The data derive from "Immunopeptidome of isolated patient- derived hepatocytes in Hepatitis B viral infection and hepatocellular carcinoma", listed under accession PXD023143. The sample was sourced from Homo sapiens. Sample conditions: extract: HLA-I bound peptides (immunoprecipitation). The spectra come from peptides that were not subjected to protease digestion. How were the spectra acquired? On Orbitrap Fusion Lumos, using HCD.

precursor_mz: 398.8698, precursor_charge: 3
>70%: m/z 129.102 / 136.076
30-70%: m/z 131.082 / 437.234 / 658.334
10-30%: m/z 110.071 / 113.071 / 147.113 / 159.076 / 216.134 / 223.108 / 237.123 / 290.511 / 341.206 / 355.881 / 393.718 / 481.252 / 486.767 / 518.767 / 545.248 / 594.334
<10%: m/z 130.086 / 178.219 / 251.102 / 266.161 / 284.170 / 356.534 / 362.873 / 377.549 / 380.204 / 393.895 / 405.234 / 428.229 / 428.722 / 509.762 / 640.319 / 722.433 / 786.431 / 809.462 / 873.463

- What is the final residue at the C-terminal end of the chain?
  Lysine, K.

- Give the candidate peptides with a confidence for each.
  GTYSKIM[+15.9949]NHK
Assignment confidence: 0.99

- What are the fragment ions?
  y1 = 147.113 | y2 = 284.170 | y4 = 545.248 | y5 = 658.334 | y6 = 786.431 | y6^2 = 393.718 | y7 = 873.463 | y7^2 = 437.234 | y8^2 = 518.767 | b2 = 159.076 | y1-H2O = 129.102 | y1-NH3 = 130.086 | y2-H2O = 266.161 | y3-H2O = 380.204 | y4-CH4SO = 481.252 | y5-CH4SO = 594.334 | y6-CH4SO = 722.433 | y7-CH4SO = 809.462 | y7-CH4SO^2 = 405.234 | y7-H2O^2 = 428.229 | y7-NH3^2 = 428.722 | y8-CH4SO^2 = 486.767 | y8-H2O^2 = 509.762 | a2 = 131.082 | int. SK = 216.134 | int. YS-CO = 223.108 | int. YS = 251.102 | immonium H = 110.071 | immonium Y = 136.076

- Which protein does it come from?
  Rho-associated protein kinase 1 (ROCK1, Q13464), residues 285 to 294.